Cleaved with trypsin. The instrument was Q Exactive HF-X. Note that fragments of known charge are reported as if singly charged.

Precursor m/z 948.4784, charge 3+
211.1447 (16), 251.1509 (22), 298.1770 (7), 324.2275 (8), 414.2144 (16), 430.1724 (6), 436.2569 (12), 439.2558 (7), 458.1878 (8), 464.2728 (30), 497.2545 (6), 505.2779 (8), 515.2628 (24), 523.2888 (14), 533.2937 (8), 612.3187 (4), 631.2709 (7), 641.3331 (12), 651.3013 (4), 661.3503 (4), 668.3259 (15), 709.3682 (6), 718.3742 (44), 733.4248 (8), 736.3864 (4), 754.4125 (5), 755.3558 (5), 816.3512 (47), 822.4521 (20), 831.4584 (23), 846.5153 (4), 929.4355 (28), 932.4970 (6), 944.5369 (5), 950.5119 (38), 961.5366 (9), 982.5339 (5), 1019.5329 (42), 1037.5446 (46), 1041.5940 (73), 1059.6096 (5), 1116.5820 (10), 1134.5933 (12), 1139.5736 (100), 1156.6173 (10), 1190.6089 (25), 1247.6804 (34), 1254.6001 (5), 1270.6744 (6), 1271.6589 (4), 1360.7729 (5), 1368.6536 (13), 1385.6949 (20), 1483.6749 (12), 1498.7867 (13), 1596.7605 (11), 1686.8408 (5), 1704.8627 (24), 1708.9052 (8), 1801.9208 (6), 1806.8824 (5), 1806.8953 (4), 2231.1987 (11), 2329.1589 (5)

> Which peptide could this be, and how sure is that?
LHYTPPLQSPIIDNDPLLGQS(+79.97)PWR(+6.02)
How sure: 99%
Alternative assignments: nothing close

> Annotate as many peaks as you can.
211.1447: PL internal
251.1509: b2
298.1770: SPI internal
324.2275: PII internal
414.2144: b3
436.2569: PPLQ internal
439.2558: PIID internal
458.1878: IDND internal
464.2728: y3
497.2545: b4-H2O
515.2628: b4
523.2888: PPLQS internal
533.2937: y4-H3PO4
612.3187: b5
631.2709: y4
661.3503: y5-H3PO4
668.3259: PIIDND internal
709.3682: b6
718.3742: y6-H3PO4
816.3512: y6
822.4521: b7
831.4584: y7-H3PO4
929.4355: y7
932.4970: b8-H2O
944.5369: y8-H3PO4
950.5119: b8
1019.5329: b9-H2O
1037.5446: b9
1041.5940: y9-H3PO4
1134.5933: b10
1139.5736: y9
1156.6173: y10-H3PO4
1247.6804: b11
1254.6001: y10
1270.6744: y11-H3PO4
1360.7729: b12
1368.6536: y11
1385.6949: y12-H3PO4
1483.6749: y12
1498.7867: y13-H3PO4
1596.7605: y13
1686.8408: b15-H2O
1704.8627: b15
1708.9052: y15-H3PO4
1801.9208: b16
1806.8824: y15
2231.1987: y20-H3PO4
2329.1589: y20

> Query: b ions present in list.
b2, b3, b4, b5, b6, b7, b8, b9, b10, b11, b12, b15 and b16.